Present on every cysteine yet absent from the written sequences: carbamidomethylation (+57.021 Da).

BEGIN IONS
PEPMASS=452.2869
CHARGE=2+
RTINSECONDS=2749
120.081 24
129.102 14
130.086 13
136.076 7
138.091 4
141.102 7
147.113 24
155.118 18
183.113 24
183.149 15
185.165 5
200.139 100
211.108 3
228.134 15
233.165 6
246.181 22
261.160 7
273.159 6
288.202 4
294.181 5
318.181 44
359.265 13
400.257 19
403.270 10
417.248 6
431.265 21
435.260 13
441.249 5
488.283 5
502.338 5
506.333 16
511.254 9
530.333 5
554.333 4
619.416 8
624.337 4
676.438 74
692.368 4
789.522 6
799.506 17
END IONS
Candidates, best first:
1. NLGLFIVK (confident, 99%)
Mods: none
Elemental formula: C44H74N10O10
Mass error: +0.3 ppm
Share of listed intensity explained: 67%
Backbone bonds with an ion: 7 of 7
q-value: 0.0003
From protein: CCA tRNA nucleotidyltransferase 1, mitochondrial (TRNT1, Q96Q11)
Taxon: Homo sapiens
Order taken from the database: none
Fragment ions: {"y1": 147.113, "y2": 246.181, "y3": 359.265, "y4": 506.333, "y5": 619.416, "y6": 676.438, "y7": 789.522, "b2": 228.134, "y1-H2O": 129.102, "y1-NH3": 130.086, "b2-NH3": 211.108, "a2": 200.139, "internal LF-CO": 233.165, "internal LF": 261.160, "internal GLF": 318.181, "internal LGLF": 431.265, "immonium F": 120.081}

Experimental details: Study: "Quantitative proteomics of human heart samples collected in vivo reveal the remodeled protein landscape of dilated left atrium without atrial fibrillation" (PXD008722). The sample was taken from Homo sapiens. Conditions of this sample: material: right atrium biopsy; clinical group: mitral valve regurgitation; fraction: 6. Digestion protease: trypsin. Instrument and fragmentation method: Q Exactive, HCD.